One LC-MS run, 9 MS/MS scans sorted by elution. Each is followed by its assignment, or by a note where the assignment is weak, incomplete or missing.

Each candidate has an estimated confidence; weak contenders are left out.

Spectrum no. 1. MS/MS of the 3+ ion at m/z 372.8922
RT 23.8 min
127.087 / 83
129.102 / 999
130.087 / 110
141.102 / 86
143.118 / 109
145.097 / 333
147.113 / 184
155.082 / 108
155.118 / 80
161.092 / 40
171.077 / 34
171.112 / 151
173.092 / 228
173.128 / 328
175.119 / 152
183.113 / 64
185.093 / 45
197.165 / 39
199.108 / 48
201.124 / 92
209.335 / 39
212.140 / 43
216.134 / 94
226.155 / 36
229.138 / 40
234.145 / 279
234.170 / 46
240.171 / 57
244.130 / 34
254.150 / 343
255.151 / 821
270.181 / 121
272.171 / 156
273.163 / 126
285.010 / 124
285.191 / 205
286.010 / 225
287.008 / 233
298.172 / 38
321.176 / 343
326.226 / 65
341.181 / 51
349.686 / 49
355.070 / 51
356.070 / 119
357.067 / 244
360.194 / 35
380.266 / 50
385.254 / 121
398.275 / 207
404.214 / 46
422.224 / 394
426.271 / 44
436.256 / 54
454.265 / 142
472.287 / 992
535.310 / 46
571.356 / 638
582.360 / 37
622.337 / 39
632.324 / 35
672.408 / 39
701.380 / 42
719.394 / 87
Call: (+57.02)-VKIPSITSSK
Confidence: very low, 35%
Close rivals: VK(+57.02)IPSITSSK (very low, 35%); anything else (very low, 30%)
Positional isomers that this scan does not fully resolve.
Fragment matches under the best match: 129.102 [a1], 130.087 [y1-17], 147.113 [y1], 161.092 [y3^2], 216.134 [y2-18], 234.145 [y2], 285.191 [b2], 321.176 [y3], 380.266 [b3-18], 398.275 [b3], 404.214 [y4-18], 422.224 [y4], 426.271 [int. KIPS], 535.310 [y5], 582.360 [b5], 622.337 [y6], 701.380 [y7-18], 719.394 [y7]

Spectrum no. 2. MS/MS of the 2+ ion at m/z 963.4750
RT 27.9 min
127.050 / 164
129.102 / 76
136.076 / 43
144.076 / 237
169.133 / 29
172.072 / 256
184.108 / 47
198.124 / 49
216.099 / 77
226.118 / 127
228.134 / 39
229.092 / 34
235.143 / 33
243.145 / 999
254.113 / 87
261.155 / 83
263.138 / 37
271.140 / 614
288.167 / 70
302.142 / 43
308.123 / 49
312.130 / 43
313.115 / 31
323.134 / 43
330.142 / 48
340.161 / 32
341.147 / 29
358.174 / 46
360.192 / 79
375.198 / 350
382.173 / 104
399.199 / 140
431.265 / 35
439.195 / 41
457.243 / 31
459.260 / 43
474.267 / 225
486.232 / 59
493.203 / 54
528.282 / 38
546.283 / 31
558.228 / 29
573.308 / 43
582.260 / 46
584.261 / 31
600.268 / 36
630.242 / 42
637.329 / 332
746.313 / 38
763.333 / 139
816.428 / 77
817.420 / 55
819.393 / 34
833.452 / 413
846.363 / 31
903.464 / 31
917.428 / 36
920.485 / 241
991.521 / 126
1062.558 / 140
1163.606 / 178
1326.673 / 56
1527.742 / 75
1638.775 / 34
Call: (+57.02)-NVQSNYTAASPVYVNNK
Confidence: fairly high, 90%
Close rivals: none
Matched intensity: 84%
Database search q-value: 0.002
Fragment matches: 129.102 [y1-18], 136.076 [imm(Y)], 144.076 [a1], 172.072 [b1], 216.099 [int. QS], 228.134 [int. VQ], 229.092 [int. NN], 235.143 [int. VY-28], 243.145 [a2], 254.113 [b2-17], 261.155 [y2], 263.138 [int. VY], 271.140 [b2], 312.130 [int. QSN-18], 330.142 [int. QSN], 358.174 [y3-17], 360.192 [int. PVY], 375.198 [y3], 382.173 [b3-17], 399.199 [b3], 457.243 [y4-17], 459.260 [int. PVYV], 474.267 [y4], 486.232 [b4], 493.203 [int. QSNY], 582.260 [b5-18], 600.268 [b5], 637.329 [y5], 746.313 [b6-17], 763.333 [b6], 816.428 [y7-17], 819.393 [y15-18^2], 833.452 [y7], 903.464 [y8-17], 920.485 [y8], 991.521 [y9], 1062.558 [y10], 1163.606 [y11], 1326.673 [y12], 1527.742 [y14], 1638.775 [y15-17]

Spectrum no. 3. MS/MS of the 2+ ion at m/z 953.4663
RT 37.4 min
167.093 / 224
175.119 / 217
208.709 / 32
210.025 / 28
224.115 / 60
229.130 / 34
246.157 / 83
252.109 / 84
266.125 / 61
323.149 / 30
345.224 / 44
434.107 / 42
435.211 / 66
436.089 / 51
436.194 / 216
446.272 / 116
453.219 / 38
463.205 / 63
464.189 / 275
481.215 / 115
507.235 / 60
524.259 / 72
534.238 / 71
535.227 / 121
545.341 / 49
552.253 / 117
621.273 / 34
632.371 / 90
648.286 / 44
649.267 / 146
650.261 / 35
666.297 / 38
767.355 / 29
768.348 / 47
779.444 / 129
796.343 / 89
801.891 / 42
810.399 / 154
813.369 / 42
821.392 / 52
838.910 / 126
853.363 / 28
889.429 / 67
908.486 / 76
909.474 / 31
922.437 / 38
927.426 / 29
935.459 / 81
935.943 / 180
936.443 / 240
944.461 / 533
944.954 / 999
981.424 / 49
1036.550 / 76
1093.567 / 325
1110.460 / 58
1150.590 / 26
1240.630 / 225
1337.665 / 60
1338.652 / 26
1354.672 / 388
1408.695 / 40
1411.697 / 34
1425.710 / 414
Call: QTGH(+57.02)ANFGQEFSVTVAR
Confidence: fairly high, 90%
Close rivals: none
Matched intensity: 79%
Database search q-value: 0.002
Fragment matches: 175.119 [y1], 224.115 [int. GH(+57.02)-28], 229.130 [y2-17], 246.157 [y2], 252.109 [int. GH(+57.02)], 266.125 [int. H(+57.02)A], 323.149 [int. GH(+57.02)A], 345.224 [y3], 446.272 [y4], 453.219 [a4], 463.205 [b4-18], 464.189 [b4-17], 481.215 [b4], 524.259 [a5], 534.238 [b5-18], 535.227 [b5-17], 545.341 [y5], 552.253 [b5], 632.371 [y6], 648.286 [b6-18], 649.267 [b6-17], 666.297 [b6], 779.444 [y7], 796.343 [b7-17], 801.891 [y14-17^2], 810.399 [y14^2], 813.369 [b7], 838.910 [y15^2], 853.363 [b8-17], 889.429 [y16^2], 908.486 [y8], 944.461 [p-18^2], 944.954 [p-17^2], 981.424 [b9-17], 1036.550 [y9], 1093.567 [y10], 1110.460 [b10-17], 1240.630 [y11], 1337.665 [y12-17], 1354.672 [y12], 1408.695 [y13-17], 1425.710 [y13]

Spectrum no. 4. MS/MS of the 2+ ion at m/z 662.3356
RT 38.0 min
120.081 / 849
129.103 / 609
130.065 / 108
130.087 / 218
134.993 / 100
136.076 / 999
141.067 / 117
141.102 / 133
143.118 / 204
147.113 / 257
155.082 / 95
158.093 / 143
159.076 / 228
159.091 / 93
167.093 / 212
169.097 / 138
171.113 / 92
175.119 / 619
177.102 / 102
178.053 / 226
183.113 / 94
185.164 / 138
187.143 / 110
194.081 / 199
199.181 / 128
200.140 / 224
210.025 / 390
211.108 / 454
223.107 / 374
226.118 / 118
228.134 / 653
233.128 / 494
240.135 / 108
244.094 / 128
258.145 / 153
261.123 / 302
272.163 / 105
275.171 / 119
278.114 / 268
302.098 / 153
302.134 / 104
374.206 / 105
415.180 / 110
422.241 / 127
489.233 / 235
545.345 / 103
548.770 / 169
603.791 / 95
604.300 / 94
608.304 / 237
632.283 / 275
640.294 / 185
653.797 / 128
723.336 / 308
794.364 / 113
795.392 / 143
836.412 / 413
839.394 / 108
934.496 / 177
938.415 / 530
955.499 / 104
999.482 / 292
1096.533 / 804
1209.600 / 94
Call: VQPYLDE(+57.02)FQK
Confidence: medium, 70%
Close rivals: anything else (very low, 30%)
Fragment matches: 120.081 [imm(F)], 129.103 [y1-18], 130.087 [y1-17], 136.076 [imm(Y)], 147.113 [y1], 200.140 [a2], 211.108 [b2-17], 226.118 [int. QP], 228.134 [b2], 233.128 [int. PY-28], 258.145 [y2-17], 261.123 [int. PY], 275.171 [y2], 302.098 [int. DE(+57.02)], 374.206 [int. PYL], 415.180 [int. LDE(+57.02)], 422.241 [y3], 489.233 [int. PYLD], 548.770 [y8^2], 603.791 [y9-18^2], 608.304 [y4], 723.336 [y5], 836.412 [y6], 999.482 [y7], 1096.533 [y8]

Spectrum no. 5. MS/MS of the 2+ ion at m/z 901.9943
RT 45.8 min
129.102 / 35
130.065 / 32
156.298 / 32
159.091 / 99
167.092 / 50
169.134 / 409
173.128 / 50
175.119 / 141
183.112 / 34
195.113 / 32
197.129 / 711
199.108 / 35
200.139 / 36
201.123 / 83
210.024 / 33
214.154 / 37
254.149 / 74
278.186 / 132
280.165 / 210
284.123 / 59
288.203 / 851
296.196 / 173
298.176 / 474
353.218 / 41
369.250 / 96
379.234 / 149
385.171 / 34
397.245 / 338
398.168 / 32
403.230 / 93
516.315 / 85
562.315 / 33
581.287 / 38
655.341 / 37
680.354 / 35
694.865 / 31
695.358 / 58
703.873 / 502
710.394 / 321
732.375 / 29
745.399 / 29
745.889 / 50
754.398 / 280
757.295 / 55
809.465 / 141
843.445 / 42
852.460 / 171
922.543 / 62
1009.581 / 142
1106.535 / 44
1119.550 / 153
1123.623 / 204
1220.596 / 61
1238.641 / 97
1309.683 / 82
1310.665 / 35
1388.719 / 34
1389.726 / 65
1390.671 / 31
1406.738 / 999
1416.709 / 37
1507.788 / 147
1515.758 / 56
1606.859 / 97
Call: VPVTPADNSLVH(+57.02)LDLR
Confidence: medium, 75%
Close rivals: anything else (very low, 25%)
Fragment matches: 169.134 [a2], 173.128 [int. VT-28], 175.119 [y1], 183.112 [int. VT-18], 197.129 [b2], 199.108 [int. TP], 201.123 [int. VT], 278.186 [b3-18], 280.165 [int. PVT-18], 284.123 [int. PAD], 288.203 [y2], 296.196 [b3], 298.176 [int. PVT], 369.250 [a4], 379.234 [b4-18], 385.171 [int. TPAD], 397.245 [b4], 398.168 [int. PADN], 403.230 [y3], 516.315 [y4], 562.315 [y9^2], 655.341 [y11^2], 680.354 [b7], 694.865 [y12-18^2], 695.358 [y12-17^2], 703.873 [y12^2], 710.394 [y5], 745.399 [y13-18^2], 745.889 [y13-17^2], 754.398 [y13^2], 809.465 [y6], 843.445 [y15-18^2], 852.460 [y15^2], 922.543 [y7], 1009.581 [y8], 1123.623 [y9], 1238.641 [y10], 1309.683 [y11], 1388.719 [y12-18], 1389.726 [y12-17], 1406.738 [y12], 1507.788 [y13], 1606.859 [y14]

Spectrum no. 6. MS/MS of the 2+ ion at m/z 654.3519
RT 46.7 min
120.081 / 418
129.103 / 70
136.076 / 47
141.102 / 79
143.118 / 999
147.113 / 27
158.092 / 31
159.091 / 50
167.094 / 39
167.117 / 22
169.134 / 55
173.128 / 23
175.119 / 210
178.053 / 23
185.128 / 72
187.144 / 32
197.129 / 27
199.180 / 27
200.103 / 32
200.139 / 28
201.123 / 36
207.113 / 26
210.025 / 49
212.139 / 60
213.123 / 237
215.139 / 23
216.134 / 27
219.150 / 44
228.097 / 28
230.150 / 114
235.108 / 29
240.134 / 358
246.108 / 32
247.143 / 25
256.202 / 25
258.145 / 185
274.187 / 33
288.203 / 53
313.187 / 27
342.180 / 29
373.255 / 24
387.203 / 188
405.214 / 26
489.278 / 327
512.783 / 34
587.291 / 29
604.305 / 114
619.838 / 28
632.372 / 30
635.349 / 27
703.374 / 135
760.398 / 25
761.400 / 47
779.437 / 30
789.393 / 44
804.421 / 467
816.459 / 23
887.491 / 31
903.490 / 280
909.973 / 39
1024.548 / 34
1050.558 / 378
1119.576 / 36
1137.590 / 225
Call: (+57.02)-LSFVTVDSNLR
Confidence: medium, 80%
Close rivals: anything else (very low, 20%)
Fragment matches: 120.081 [imm(F)], 143.118 [a1], 158.092 [y1-17], 173.128 [int. VT-28], 175.119 [y1], 201.123 [int. VT], 207.113 [int. SF-28], 219.150 [int. FV-28], 230.150 [a2], 235.108 [int. SF], 240.134 [b2-18], 247.143 [int. FV], 258.145 [b2], 288.203 [y2], 387.203 [b3-18], 405.214 [b3], 489.278 [y4], 604.305 [y5], 703.374 [y6], 804.421 [y7], 903.490 [y8], 1050.558 [y9], 1119.576 [y10-18], 1137.590 [y10]

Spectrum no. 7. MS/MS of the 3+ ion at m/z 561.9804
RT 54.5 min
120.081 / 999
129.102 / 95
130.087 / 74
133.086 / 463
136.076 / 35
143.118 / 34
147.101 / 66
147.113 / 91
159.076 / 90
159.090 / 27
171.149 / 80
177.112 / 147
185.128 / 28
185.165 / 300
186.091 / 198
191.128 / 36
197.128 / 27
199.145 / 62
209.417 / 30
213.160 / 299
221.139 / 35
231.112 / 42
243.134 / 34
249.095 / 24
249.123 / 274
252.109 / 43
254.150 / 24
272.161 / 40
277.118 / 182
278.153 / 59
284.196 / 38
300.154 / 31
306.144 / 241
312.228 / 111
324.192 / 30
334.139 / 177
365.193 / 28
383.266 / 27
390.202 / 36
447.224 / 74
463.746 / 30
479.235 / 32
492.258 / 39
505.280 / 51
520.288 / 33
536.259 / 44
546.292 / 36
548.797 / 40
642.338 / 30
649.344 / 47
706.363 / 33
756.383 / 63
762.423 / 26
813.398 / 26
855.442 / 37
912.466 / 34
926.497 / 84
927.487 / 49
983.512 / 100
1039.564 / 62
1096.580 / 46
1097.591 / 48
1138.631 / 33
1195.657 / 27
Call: (+57.02)-FELVVIAVNHNIMK
Confidence: low, 55%
Close rivals: FE(+57.02)LVVIAVNHNIMK (very low, 20%); anything else (very low, 25%)
Positional isomers that this scan does not fully resolve.
Fragment matches under the best match: 120.081 [imm(F)], 129.102 [y1-18], 130.087 [y1-17], 147.113 [y1], 278.153 [y2], 284.196 [int. VIA], 306.144 [a2], 312.228 [int. LVV], 334.139 [b2], 365.193 [int. HNI], 383.266 [int. VVIA], 447.224 [b3], 463.746 [y8^2], 479.235 [int. NHNI], 505.280 [y4], 520.288 [y9^2], 546.292 [b4], 642.338 [y5], 756.383 [y6], 855.442 [y7], 926.497 [y8], 1039.564 [y9], 1138.631 [y10]

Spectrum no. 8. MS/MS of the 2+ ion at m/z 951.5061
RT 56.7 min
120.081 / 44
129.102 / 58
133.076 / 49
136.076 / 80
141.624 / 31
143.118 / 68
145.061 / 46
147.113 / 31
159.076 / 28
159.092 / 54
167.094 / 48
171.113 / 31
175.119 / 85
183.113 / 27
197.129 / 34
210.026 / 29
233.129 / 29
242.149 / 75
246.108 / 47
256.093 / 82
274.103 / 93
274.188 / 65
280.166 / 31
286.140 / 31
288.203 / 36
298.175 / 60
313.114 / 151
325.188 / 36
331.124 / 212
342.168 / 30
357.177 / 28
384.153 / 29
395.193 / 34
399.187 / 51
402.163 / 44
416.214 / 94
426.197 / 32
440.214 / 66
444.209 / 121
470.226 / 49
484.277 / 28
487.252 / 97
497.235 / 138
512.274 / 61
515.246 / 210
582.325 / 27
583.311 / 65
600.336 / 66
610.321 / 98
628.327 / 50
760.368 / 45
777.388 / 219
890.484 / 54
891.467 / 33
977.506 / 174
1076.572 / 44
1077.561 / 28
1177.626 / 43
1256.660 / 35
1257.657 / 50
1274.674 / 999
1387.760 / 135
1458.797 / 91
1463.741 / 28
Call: D(+57.02)TGLALPTVSLPYNEVR
Confidence: low, 50%
Close rivals: (+57.02)-DTGLALPTVSLPYNEVR (very low, 20%); anything else (very low, 30%)
Positional isomers that this scan does not fully resolve.
Fragment matches under the best match: 136.076 [imm(Y)], 143.118 [int. GL-28], 145.061 [a1], 159.076 [int. TG], 171.113 [int. GL], 175.119 [y1], 242.149 [int. GLA], 246.108 [a2], 256.093 [b2-18], 274.103 [b2], 274.188 [y2], 280.166 [int. PTV-18], 298.175 [int. PTV], 313.114 [b3-18], 331.124 [b3], 416.214 [a4], 426.197 [b4-18], 444.209 [b4], 487.252 [a5], 497.235 [b5-18], 515.246 [b5], 600.336 [a6], 610.321 [b6-18], 628.327 [b6], 760.368 [y6-17], 777.388 [y6], 977.506 [y8], 1076.572 [y9], 1177.626 [y10], 1256.660 [y11-18], 1257.657 [y11-17], 1274.674 [y11], 1387.760 [y12], 1458.797 [y13]

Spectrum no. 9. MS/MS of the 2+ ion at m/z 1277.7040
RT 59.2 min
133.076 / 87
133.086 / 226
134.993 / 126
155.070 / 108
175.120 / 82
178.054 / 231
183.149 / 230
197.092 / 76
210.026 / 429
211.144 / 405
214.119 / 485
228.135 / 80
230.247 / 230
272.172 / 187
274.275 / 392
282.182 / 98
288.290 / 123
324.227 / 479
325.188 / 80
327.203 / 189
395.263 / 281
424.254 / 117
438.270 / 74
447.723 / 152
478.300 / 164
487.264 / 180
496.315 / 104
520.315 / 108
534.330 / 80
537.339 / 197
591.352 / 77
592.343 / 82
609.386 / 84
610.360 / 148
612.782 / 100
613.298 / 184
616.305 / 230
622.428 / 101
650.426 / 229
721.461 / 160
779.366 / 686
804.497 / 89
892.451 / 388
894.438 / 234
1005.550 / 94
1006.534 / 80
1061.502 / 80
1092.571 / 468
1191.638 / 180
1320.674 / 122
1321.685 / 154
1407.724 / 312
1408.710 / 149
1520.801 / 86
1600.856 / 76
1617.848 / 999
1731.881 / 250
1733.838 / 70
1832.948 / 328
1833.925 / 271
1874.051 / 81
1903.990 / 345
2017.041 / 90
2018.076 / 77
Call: VNLPLLATNPLSEVSLIYENTPR at M+1
Confidence: high, 99%
Close rivals: none
Matched intensity: 68%
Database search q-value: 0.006
Fragment matches: 175.120 [y1], 183.149 [int. LP-28], 197.092 [b2-17], 211.144 [int. LP], 214.119 [b2], 228.135 [int. NL], 272.172 [y2], 324.227 [int. LPL], 325.188 [int. NLP], 327.203 [b3], 395.263 [int. PLLA], 424.254 [b4], 438.270 [int. NLPL], 487.264 [y4], 496.315 [int. PLLAT], 520.315 [b5-17], 537.339 [b5], 610.360 [int. PLLATN], 616.305 [y5], 622.428 [a6], 650.426 [b6], 721.461 [b7], 779.366 [y6], 804.497 [b8-18], 892.451 [y7], 1005.550 [y8], 1092.571 [y9], 1191.638 [y10], 1320.674 [y11], 1321.685 [y11 13C], 1407.724 [y12], 1520.801 [y13], 1617.848 [y14], 1731.881 [y15], 1832.948 [y16], 1903.990 [y17], 2017.041 [y18]

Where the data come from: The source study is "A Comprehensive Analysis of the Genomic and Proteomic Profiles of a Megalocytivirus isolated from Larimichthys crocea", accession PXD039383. The sample is from Megalocytivirus sp. Genome sequencing and label-free proteomics of a megalocytivirus strain isolated from large yellow croaker, aimed at cataloguing the viral proteins. One run analyses the supernatant of virus-infected MFF-1 cells and one analyses sucrose-gradient purified virions. Experimental condition: strain: FD201807; material: purified virions; genome: OQ475017. Enzyme used for proteolysis: trypsin. Acquisition: HCD on Q Exactive HF.